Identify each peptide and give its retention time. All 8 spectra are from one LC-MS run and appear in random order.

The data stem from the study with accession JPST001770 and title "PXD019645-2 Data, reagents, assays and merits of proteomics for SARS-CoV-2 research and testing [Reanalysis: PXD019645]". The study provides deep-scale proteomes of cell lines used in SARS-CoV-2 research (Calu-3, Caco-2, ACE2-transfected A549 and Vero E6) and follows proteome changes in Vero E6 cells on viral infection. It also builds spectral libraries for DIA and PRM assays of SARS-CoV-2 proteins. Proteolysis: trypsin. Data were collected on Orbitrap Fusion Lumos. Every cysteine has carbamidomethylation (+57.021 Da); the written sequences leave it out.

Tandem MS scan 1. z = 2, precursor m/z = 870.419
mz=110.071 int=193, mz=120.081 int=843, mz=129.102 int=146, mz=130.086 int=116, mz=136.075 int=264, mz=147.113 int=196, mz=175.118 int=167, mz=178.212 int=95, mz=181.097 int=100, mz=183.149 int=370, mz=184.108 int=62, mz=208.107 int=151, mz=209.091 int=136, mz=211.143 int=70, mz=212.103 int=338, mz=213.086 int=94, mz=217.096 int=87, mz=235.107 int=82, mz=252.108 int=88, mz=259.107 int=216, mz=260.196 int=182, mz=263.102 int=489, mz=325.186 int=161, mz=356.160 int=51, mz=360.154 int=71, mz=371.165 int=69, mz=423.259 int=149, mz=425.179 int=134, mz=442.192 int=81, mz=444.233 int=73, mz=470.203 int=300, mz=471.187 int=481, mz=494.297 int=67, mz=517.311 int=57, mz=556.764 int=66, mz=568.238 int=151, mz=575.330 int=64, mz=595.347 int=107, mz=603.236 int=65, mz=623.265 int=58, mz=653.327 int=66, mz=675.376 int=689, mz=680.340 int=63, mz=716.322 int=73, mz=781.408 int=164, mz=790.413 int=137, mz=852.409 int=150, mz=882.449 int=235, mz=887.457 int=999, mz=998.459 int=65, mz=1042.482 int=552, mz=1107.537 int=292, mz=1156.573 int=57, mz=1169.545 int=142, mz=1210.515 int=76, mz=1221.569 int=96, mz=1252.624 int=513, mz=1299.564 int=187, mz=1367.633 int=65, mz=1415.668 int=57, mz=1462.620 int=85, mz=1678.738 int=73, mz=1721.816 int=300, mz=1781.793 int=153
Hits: {"QPFDPICTGETAYLK": "99%"}
Matched peaks: Imm-F at 120.081; y1-H2O+ at 129.102; y1-NH3+ at 130.086; Imm-Y at 136.075; y1+ at 147.113; internal-PI-CO at 183.149; b2-H2O+ at 208.107; b2-NH3+ at 209.091; internal-PI at 211.143; internal-DP at 213.086; internal-AY at 235.107; y2+ at 260.196; internal-FD at 263.102; b3-NH3+ at 356.160; internal-PFD at 360.154; y3+ at 423.259; b4-H2O+ at 470.203; b4-NH3+ at 471.187; y4+ at 494.297; b5-NH3+ at 568.238; y5+ at 595.347; b6-H2O+ at 680.340; y7+ at 781.408; y8+ at 882.449; y9+ at 1042.482; y11+ at 1252.624; b12-H2O+ at 1299.564; b13-H2O+ at 1462.620
Recorded at 12.2 min

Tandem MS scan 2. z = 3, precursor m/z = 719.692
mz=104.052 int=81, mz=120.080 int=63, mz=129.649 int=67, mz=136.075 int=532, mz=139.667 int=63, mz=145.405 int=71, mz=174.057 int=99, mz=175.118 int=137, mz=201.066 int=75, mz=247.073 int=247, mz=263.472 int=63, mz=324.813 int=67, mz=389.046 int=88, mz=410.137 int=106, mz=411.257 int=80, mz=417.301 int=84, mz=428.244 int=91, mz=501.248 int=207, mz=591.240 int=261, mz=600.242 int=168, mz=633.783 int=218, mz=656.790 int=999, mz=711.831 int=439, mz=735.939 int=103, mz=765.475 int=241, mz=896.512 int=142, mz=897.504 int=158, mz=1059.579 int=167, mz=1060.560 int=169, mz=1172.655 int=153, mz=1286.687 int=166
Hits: {"MDYYNALNLYMHQVLIR": "99%"}
Matched peaks: Imm-M at 104.052; Imm-Y at 136.075; y1+ at 175.118; b2+ at 247.073; b3+ at 410.137; y6+ at 765.475; y7+ at 896.512; y8+ at 1059.579; y9+ at 1172.655; y10+ at 1286.687
Recorded at 16.0 min

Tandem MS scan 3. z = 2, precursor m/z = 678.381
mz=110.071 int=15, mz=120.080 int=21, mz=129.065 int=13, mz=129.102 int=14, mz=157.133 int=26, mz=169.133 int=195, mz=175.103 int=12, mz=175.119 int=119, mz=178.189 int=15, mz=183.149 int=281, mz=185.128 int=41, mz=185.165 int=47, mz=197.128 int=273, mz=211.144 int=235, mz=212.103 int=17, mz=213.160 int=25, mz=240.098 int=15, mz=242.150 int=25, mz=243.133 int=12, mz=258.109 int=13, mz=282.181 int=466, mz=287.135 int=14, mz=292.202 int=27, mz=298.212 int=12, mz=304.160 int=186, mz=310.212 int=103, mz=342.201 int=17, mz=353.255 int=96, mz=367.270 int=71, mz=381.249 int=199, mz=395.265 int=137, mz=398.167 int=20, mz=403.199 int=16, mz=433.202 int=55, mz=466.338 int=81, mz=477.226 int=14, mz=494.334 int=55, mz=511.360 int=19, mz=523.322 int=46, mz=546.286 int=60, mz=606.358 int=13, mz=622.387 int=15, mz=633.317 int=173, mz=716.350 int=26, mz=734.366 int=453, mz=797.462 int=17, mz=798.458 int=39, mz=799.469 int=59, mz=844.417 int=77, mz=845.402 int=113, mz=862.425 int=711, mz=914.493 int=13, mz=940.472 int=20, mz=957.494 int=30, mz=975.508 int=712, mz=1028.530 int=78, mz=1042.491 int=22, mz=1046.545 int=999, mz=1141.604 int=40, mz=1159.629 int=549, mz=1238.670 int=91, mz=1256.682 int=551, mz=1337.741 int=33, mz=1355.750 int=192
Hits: {"VPLALQTSIEER": "99%"}
Matched peaks: internal-LA-CO at 157.133; a2+ at 169.133; y1+ at 175.119; internal-PL-CO at 183.149; internal-LA at 185.128; b2+ at 197.128; internal-PL at 211.144; internal-LQ at 242.150; internal-IE at 243.133; internal-PLA at 282.181; y2-NH3+ at 287.135; b3-H2O+ at 292.202; internal-LAL at 298.212; y2+ at 304.160; b3+ at 310.212; a4+ at 353.255; b4+ at 381.249; internal-PLAL at 395.265; y3+ at 433.202; a5+ at 466.338; b5+ at 494.334; internal-PLALQ at 523.322; y4+ at 546.286; b6+ at 622.387; y5+ at 633.317; y6-H2O+ at 716.350; y6+ at 734.366; y7-H2O+ at 844.417; y7-NH3+ at 845.402; y7+ at 862.425; y8-H2O+ at 957.494; y8+ at 975.508; y9-H2O+ at 1028.530; y9+ at 1046.545; y10+ at 1159.629; y11-H2O+ at 1238.670; y11+ at 1256.682; precursor+ at 1355.750
Recorded at 10.6 min

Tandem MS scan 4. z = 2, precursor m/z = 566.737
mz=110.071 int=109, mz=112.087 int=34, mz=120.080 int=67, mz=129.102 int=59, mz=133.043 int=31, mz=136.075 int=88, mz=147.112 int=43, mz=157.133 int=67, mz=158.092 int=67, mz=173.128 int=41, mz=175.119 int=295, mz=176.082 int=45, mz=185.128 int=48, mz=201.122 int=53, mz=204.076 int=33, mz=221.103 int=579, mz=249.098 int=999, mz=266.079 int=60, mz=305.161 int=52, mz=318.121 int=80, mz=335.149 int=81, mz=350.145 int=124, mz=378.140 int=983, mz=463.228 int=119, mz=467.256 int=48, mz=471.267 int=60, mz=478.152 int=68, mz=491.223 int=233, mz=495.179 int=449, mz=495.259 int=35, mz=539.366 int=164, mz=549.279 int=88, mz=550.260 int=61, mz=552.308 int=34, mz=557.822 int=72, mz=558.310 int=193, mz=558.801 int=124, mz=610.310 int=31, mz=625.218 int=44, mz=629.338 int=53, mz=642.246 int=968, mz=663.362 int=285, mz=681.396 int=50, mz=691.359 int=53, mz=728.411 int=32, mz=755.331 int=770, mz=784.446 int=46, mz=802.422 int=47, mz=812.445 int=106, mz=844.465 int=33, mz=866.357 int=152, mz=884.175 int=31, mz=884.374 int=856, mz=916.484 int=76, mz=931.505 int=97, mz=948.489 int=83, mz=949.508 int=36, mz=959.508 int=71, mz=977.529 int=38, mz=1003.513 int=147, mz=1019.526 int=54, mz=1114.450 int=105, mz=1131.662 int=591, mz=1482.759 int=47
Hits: {"[-17.0265]-QHELFCCR": "99%"}
Matched peaks: Imm-H at 110.071; Imm-R-NH3 at 112.087; Imm-F at 120.080; Imm-C(cam) at 133.043; y1-NH3+ at 158.092; y1+ at 175.119; a2+ at 221.103; b2+ at 249.098; y2-NH3+ at 318.121; y2+ at 335.149; a3+ at 350.145; b3+ at 378.140; a4+ at 463.228; y3-NH3+ at 478.152; b4+ at 491.223; y3+ at 495.179; y4-NH3+ at 625.218; y4+ at 642.246; y5+ at 755.331; y6-H2O+ at 866.357; y6+ at 884.374
Recorded at 7.8 min

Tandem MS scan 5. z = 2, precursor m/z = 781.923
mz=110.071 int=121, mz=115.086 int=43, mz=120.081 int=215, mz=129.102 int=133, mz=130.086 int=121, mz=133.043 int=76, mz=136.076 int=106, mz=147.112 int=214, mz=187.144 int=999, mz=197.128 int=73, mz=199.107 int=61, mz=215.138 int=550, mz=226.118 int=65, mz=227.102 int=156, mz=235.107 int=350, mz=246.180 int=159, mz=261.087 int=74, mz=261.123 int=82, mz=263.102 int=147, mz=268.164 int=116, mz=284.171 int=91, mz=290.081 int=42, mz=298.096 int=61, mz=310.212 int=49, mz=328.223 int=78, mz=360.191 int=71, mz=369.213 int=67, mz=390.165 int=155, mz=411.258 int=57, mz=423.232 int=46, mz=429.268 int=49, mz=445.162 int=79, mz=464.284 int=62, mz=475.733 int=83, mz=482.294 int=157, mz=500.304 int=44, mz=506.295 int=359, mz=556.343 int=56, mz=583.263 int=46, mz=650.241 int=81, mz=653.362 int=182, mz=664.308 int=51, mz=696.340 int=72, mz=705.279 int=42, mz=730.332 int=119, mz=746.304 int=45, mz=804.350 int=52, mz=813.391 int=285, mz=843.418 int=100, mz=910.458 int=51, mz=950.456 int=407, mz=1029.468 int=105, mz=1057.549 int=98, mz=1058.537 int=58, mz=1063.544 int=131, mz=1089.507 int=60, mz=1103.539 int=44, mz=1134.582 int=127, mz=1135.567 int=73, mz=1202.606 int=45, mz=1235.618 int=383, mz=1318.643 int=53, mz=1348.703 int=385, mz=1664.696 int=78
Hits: {"TILTAIHCFPYVK": "99%"}
Matched peaks: Imm-H at 110.071; Imm-F at 120.081; y1-H2O+ at 129.102; y1-NH3+ at 130.086; Imm-C(cam) at 133.043; Imm-Y at 136.076; y1+ at 147.112; a2+ at 187.144; b2-H2O+ at 197.128; b2+ at 215.138; y2+ at 246.180; internal-PY at 261.123; internal-HC at 298.096; b3-H2O+ at 310.212; b3+ at 328.223; internal-PYV at 360.191; b4-H2O+ at 411.258; internal-TAIH at 423.232; b4+ at 429.268; internal-HCF at 445.162; y7++ at 475.733; b5-H2O+ at 482.294; b5+ at 500.304; y4+ at 506.295; y5+ at 653.362; y6+ at 813.391; y7+ at 950.456; b9+ at 1057.549; y8+ at 1063.544; y9+ at 1134.582; y10+ at 1235.618; y11+ at 1348.703
Recorded at 12.0 min

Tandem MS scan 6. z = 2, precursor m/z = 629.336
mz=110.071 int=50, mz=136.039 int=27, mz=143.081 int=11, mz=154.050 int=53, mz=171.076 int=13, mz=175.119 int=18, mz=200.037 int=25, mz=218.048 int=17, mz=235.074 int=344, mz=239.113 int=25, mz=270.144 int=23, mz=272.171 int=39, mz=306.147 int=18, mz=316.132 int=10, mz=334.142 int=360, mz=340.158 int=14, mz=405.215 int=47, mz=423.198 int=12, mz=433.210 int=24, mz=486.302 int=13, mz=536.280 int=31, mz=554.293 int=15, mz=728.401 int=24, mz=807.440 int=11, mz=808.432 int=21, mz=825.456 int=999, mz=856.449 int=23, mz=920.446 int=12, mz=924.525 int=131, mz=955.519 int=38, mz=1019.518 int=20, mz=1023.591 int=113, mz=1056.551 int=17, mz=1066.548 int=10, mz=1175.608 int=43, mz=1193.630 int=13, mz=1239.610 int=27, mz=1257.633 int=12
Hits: {"SM[+15.9949]VVPGNATIPR": "99%"}
Matched peaks: b2-CH4SO+ at 171.076; y1+ at 175.119; b2+ at 235.074; b3-CH4SO+ at 270.144; y2+ at 272.171; a3+ at 306.147; b3-H2O+ at 316.132; b3+ at 334.142; internal-PGNA at 340.158; a4+ at 405.215; b4+ at 433.210; y4+ at 486.302; internal-PGNATI at 554.293; y7+ at 728.401; y8-H2O+ at 807.440; y8-NH3+ at 808.432; y8+ at 825.456; y9+ at 924.525; y10+ at 1023.591
Recorded at 7.8 min

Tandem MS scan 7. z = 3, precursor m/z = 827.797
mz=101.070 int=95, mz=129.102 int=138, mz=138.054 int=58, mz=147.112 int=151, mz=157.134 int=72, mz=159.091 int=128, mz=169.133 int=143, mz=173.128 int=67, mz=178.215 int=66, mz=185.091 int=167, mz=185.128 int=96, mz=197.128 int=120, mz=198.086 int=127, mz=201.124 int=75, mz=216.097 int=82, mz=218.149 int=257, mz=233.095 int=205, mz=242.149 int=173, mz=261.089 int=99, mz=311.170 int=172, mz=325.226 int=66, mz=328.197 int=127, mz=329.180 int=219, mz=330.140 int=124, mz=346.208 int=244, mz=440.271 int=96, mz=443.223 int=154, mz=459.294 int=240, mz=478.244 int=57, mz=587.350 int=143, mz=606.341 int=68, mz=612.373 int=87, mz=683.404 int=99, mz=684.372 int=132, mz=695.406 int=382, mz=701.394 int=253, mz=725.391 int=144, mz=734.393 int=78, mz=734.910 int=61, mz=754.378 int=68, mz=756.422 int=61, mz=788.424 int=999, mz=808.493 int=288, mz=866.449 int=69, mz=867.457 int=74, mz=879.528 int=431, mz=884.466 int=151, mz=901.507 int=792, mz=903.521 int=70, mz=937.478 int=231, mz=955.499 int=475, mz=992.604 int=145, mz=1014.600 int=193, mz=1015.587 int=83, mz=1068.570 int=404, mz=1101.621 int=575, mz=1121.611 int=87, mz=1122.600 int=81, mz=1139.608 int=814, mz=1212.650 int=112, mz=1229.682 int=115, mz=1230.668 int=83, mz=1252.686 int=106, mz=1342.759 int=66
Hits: {"EMPVKVEAALALQSLISNQIQAK": "99%"}
Matched peaks: Imm-Q at 101.070; y1-H2O+ at 129.102; y1+ at 147.112; internal-AL-CO at 157.134; internal-PV-CO at 169.133; internal-AL at 185.128; internal-PV at 197.128; internal-QS-H2O at 198.086; y2-NH3+ at 201.124; internal-QS at 216.097; y2+ at 218.149; a2+ at 233.095; internal-LQ at 242.149; b2+ at 261.089; y3-H2O+ at 328.197; y3-NH3+ at 329.180; internal-SNQ at 330.140; y3+ at 346.208; internal-ISNQ at 443.223; y4+ at 459.294; b9++ at 478.244; y5+ at 587.350; y11-H2O++ at 606.341; b6+ at 684.372; y6+ at 701.394; b14-H2O++ at 725.391; b14++ at 734.393; y7+ at 788.424; b8-H2O+ at 866.449; b8-H2O+ isotope at 867.457; y8+ at 901.507; b9-H2O+ at 937.478; b9+ at 955.499; y9+ at 1014.600; b10+ at 1068.570; y10+ at 1101.621; b11-H2O+ at 1121.611; b11+ at 1139.608; y11-NH3+ at 1212.650; y11+ at 1229.682; b12+ at 1252.686; y12+ at 1342.759
Recorded at 16.1 min

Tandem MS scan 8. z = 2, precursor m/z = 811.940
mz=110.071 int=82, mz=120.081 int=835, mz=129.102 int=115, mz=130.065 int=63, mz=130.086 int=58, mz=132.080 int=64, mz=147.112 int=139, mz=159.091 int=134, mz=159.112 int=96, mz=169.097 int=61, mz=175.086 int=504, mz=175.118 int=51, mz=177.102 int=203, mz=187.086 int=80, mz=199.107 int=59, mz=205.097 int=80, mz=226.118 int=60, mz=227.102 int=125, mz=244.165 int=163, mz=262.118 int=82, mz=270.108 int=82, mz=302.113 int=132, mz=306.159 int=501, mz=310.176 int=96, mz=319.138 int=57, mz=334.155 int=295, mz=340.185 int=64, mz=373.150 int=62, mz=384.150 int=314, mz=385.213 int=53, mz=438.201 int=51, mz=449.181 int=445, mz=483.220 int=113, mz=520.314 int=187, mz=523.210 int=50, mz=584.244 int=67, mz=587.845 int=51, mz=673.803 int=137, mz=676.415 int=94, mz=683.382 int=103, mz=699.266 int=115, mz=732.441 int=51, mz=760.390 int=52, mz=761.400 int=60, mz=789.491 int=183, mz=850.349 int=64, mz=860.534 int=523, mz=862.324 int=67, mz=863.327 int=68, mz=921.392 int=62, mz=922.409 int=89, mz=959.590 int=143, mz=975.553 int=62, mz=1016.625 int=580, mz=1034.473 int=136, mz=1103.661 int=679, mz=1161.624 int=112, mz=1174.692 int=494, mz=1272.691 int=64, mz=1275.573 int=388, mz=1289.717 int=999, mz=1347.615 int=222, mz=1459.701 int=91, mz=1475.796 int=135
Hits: {"FWDASGVALRPLYK": "99%"}
Matched peaks: Imm-F at 120.081; y1-H2O+ at 129.102; y1-NH3+ at 130.086; y1+ at 147.112; Imm-W at 159.091; internal-WD at 302.113; a2+ at 306.159; y2+ at 310.176; b2+ at 334.155; internal-WDA at 373.150; b3+ at 449.181; y4+ at 520.314; y11++ at 587.845; y5+ at 676.415; y6+ at 789.491; y7+ at 860.534; y9+ at 1016.625; y10+ at 1103.661; y11+ at 1174.692; y12-NH3+ at 1272.691; y12+ at 1289.717; y13+ at 1475.796
Recorded at 12.1 min